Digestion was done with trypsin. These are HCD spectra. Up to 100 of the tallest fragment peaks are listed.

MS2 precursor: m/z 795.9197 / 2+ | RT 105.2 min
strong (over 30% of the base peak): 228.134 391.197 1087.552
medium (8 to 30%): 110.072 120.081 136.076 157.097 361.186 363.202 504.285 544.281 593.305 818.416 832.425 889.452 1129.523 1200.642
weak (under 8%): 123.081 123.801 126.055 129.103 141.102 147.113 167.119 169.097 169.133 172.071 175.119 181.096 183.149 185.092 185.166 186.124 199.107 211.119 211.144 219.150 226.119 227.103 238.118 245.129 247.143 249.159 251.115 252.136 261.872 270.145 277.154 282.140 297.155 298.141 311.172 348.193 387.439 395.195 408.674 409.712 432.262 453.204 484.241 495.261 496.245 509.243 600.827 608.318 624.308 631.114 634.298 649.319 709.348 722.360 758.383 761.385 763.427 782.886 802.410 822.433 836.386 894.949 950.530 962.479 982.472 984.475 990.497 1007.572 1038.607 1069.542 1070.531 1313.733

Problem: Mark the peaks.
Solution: 175.119: y1+, 593.305: y5+, 818.416: y7+, 409.712: y7++, 889.452: y8+, 990.497: y9+, 1087.552: y10+, 544.281: y10++, 1200.642: y11+, 600.827: y11++, 157.097: b1+, 228.134: b2+, 391.197: b3+, 504.285: b4+, 1069.542: y10-H2O+, 1070.531: y10-NH3+, 129.103: a1+, 363.202: a3+, 141.102: int(AP-CO), 169.097: int(AP), 181.096: int(PT-H2O), 183.149: int(LP-CO), 199.107: int(PT), 211.144: int(LP), 226.119: int(PQ), 245.129: int(PF), 249.159: int(YL-CO), 252.136: int(PTA-H2O), 270.145: int(PTA), 277.154: int(YL), 297.155: int(APQ), 348.193: int(AYL), 120.081: immonium F, 136.076: immonium Y

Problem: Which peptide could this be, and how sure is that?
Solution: [+43.0058]-LAYLPTAPQPFSSR (prob. 0.99)